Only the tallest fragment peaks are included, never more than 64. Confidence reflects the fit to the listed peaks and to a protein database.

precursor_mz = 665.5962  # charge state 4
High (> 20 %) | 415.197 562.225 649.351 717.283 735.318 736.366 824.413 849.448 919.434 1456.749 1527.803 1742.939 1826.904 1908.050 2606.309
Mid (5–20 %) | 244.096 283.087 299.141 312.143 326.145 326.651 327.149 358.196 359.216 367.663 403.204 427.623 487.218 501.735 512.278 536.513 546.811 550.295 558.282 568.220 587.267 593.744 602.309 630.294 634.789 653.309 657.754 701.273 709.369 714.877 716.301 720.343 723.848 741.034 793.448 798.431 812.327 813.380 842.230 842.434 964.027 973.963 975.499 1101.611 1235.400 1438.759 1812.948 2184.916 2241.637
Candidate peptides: {"ATNTQAM[Oxidation]IATIASGNVHIISHPGNPK": 0.90}
Modified residues: oxidation on M7
Elemental formula: C113H187N35O37S
Calculated monoisotopic mass: 2658.3548 Da
Precursor mass error: +0.3 ppm
Matched intensity: 34%
Cleavages seen: 8 of 25
From protein: Probable phosphatase YcdX (ycdX, Q8X9J6)
Taxon: Escherichia coli
Observed mass: 2658.356 Da
Fragment ions: y5 512.278; y7 736.366; y8 849.448; y10^2 550.295; y14 1456.749; y15 1527.803; y18 1812.948; b6 587.267; y14-H2O 1438.759; y19-H2O 1908.050; b7-H2O 716.301; b7-NH3 717.283

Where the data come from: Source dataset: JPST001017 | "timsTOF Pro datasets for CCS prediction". Organism: Escherichia coli. The protease used was trypsin. The mass spectrometer used for acquisition was timsTOF Pro.